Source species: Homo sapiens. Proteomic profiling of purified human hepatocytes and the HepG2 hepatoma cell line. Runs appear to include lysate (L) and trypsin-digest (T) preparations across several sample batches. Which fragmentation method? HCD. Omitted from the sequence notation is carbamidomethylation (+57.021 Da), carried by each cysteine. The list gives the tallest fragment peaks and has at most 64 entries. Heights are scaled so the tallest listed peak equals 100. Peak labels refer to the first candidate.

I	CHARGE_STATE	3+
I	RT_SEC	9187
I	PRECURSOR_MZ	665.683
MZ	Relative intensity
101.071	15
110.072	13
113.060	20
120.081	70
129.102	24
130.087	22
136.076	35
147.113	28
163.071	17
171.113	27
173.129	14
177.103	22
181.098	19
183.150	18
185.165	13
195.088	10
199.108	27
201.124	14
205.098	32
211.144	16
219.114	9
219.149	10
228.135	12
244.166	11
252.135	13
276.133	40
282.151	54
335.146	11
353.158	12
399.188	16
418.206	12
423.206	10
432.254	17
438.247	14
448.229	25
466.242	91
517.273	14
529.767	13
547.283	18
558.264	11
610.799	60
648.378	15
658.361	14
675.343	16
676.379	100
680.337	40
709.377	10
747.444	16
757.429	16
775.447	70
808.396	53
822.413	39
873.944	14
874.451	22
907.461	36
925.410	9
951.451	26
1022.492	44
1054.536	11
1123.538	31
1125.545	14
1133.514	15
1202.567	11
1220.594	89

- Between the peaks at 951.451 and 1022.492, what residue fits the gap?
  Observed difference: 71.041. Matching residue: alanine (A). Residue mass: 71.037.

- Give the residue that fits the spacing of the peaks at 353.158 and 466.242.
  The peaks are 113.084 apart, matching leucine or isoleucine (L/I) with residue mass 113.084.

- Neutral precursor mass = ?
  Applying (m/z − 1.00728) × 3 yields 1994.027 Da.

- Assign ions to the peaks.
  - y(2), 163.071
- y(4), 432.254
- y(5), 547.283
- y(6), 675.343
- y(7), 822.413
- y(8), 951.451
- y(9), 1022.492
- y(10), 1123.538
- y(11), 1220.594
- y(11)^2, 610.799
- b(2), 195.088
- b(4), 353.158
- b(5), 466.242
- b(6)^2, 282.151
- b(7), 676.379
- b(8), 775.447
- b(4)-H2O, 335.146
- b(5)-H2O, 448.229
- a(5), 438.247
- internal PT-CO, 171.113
- internal IS-CO, 173.129
- internal PT-H2O, 181.098
- internal IP-CO, 183.150
- internal PT, 199.108
- internal IS, 201.124
- internal IP, 211.144
- internal FQ, 276.133
- internal PTAE, 399.188
- imm. Q, 101.071
- imm. H, 110.072
- imm. F, 120.081

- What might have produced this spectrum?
  HGGTIPIVPTAEFQDRISG
Probability correct: 99%

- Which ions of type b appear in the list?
  b2, b4, b5, b6, b7 and b8.

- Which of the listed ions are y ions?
  y2, y4, y5, y6, y7, y8, y9, y10 and y11.